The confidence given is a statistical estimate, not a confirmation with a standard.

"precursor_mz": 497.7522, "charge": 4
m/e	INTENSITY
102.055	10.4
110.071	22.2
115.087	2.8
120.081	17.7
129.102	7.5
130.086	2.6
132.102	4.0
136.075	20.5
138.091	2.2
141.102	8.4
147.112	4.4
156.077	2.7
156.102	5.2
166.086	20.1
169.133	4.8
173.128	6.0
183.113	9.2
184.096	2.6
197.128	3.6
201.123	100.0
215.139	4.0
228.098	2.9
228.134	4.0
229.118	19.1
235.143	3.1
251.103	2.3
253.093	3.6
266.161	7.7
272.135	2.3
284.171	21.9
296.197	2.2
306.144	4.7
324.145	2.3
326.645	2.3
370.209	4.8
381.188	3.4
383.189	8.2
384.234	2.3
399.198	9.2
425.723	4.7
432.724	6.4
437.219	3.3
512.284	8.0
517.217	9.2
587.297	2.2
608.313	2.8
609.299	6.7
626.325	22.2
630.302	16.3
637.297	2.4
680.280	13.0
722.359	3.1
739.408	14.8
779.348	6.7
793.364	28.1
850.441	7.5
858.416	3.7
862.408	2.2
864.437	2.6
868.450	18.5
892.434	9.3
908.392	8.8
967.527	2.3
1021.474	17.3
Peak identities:
mz,ion
102.055,imm(E)
110.071,imm(H)
129.102,y1-H2O
130.086,y1-NH3
136.075,imm(Y)
147.112,y1
201.123,a2
228.134,IN internal
229.118,b2
253.093,DH internal
266.161,y2-H2O
284.171,y2
370.209,y6++
381.188,y3-H2O
384.234,INR internal
399.198,y3
425.723,y7-H2O++
512.284,y4
517.217,NRMD internal
587.297,y14+++
608.313,y5-H2O
609.299,y5-NH3
626.325,y5
739.408,y6
850.441,y7-H2O
858.416,b7
868.450,y7
967.527,y8
1021.474,b8
Best candidate: DLINRMDYVEINIDHK [0.99]
Modifications: none; Theoretical neutral mass: 1986.9833 Da; Share of listed intensity explained: 62%; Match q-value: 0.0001; Organism: Homo sapiens; Observed mass: 1986.980 Da

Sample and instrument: The sample analysed here came from Homo sapiens. The digestion used trypsin. Precursors were fragmented using HCD.